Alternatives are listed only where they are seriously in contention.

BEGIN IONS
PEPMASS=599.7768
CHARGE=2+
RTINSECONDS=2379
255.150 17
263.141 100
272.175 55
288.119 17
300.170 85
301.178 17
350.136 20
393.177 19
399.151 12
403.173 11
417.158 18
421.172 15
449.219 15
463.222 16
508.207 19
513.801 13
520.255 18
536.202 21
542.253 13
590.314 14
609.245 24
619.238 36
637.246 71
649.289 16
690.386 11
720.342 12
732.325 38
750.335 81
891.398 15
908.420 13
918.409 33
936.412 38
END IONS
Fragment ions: 263.14 [y2], 272.18 [internal IW-CO], 288.12 [b3], 300.17 [internal IW], 350.14 [internal EGY], 399.15 [b4-H2O], 417.16 [b4], 421.17 [internal AEGY], 449.22 [y3], 463.22 [internal EGYI], 520.26 [internal GYIW], 619.24 [b6-H2O], 637.25 [b6], 732.33 [b7-H2O], 750.34 [b7], 908.42 [a8], 918.41 [b8-H2O], 936.41 [b8]
Ranked matches:
1. TDAEGYIWLM (99%)
Modified residues: none | Elemental formula: C55H79N11O17S | Calculated mass: 1197.5376 Da | Mass error: +1.2 ppm | Share of listed intensity explained: 75% | Backbone bonds with an ion: 5 of 9 | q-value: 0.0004 | Peptide ends: one end was not made by the enzyme | Residues whose order the peaks leave open: T1-A3, G5-Y6, L9-M10

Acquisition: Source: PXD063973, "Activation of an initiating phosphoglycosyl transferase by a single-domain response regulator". The sample under study is from Myxococcus xanthus DK 1622. The protein sample was treated with trypsin for digestion. The instrument was Orbitrap Exploris 480, and the fragmentation method was HCD.